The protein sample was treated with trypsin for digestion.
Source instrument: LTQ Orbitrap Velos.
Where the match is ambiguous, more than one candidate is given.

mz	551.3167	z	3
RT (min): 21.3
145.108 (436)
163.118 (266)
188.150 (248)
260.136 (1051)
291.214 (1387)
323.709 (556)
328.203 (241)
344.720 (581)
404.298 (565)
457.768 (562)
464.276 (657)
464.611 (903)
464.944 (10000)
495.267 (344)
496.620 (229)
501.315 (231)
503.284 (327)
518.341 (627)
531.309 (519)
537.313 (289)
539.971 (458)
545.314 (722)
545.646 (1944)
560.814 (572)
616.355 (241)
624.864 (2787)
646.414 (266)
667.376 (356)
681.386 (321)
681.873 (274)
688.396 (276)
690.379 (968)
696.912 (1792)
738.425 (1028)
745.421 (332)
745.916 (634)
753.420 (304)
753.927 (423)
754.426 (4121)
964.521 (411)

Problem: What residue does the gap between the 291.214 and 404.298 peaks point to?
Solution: The interval measures 113.084 and matches leucine or isoleucine (L/I), residue mass 113.084.

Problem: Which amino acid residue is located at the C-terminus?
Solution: Lysine (K).

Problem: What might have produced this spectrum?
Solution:
* [iTRAQ4plex]-DK[iTRAQ4plex]RPEGYNLK[iTRAQ4plex]: 99%

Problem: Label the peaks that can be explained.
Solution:
291.214 y1
404.298 y2
518.341 y3
738.425 y5
964.521 y7
560.814 y8^2
696.912 y9^2
464.944 y9^3
260.136 b1
344.720 b3^2
457.768 b5^2
501.315 y3-17
688.396 y9-17^2
545.314 prec-18^3
545.646 prec-17^3
145.108 tag ion